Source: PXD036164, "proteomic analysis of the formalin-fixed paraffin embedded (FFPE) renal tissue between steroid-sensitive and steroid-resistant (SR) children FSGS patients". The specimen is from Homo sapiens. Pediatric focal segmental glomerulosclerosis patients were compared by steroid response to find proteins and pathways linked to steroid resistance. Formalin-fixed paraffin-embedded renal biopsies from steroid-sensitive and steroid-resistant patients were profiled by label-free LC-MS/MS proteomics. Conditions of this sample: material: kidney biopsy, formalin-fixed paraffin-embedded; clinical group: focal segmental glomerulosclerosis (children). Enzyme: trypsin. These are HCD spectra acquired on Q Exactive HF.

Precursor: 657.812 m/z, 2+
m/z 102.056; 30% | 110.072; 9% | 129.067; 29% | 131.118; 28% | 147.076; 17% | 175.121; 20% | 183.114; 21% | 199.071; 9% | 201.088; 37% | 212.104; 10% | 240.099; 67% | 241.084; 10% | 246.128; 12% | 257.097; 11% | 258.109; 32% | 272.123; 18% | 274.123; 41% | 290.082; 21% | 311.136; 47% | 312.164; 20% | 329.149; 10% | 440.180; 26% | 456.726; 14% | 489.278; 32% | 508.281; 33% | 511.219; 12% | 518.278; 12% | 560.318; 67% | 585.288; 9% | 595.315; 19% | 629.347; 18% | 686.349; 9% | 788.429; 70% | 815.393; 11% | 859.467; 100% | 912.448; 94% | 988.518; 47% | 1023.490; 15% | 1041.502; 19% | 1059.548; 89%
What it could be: {"IC[+57.0215]EPGYSPTYK": "near certain, 99%"}
PTMs: carbamidomethylation on C2
Theoretical neutral mass: 1313.5962 Da
Share of listed intensity explained: 24%
Bonds covered: 5 of 10
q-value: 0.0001
Species: Homo sapiens
Marked peaks: 102.056 = immonium E | 246.128 = a2 | 274.123 = b2 | 456.726 = y8++ | 508.281 = y4 | 595.315 = y5 | 815.393 = y7 | 912.448 = y8 | 1023.490 = y9-H2O | 1041.502 = y9